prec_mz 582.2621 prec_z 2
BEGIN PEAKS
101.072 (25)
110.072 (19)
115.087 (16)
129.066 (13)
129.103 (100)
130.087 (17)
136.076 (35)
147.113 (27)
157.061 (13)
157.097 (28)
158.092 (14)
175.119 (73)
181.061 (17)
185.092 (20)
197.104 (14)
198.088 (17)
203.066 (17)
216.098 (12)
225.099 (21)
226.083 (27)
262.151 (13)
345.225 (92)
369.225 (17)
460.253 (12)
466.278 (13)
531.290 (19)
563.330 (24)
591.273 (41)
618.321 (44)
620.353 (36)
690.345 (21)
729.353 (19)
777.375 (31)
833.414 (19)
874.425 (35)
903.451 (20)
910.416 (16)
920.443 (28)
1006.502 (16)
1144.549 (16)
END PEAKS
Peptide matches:
1. SDSPSVGETER	almost certain
Modifications: none; Molecular formula: C45H74N14O22; Calculated mass: 1162.5102 Da; Share of listed intensity explained: 22%; From protein: Poly(A) polymerase gamma (PAPOLG, Q9BWT3); Position in protein: 550-560; Measured neutral mass: 1162.510 Da; Stretches of unproven order: S1-D2, G7-E10
Interpreted peaks: y1-17 = 158.09, y1 = 175.12, b2 = 203.07, y5 = 591.27, y6 = 690.35, y7 = 777.38, y8 = 874.43

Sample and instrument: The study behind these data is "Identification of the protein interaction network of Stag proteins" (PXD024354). The material is from Homo sapiens. The sample: strain: HCT116 RAD21-mAID-mClover OsTIR1; material: chromatin-bound protein immunoprecipitate. Protease: trypsin. Instrument = Q Exactive. Fragment m/z values are singly charged equivalents where a charge could be assigned, and as recorded otherwise.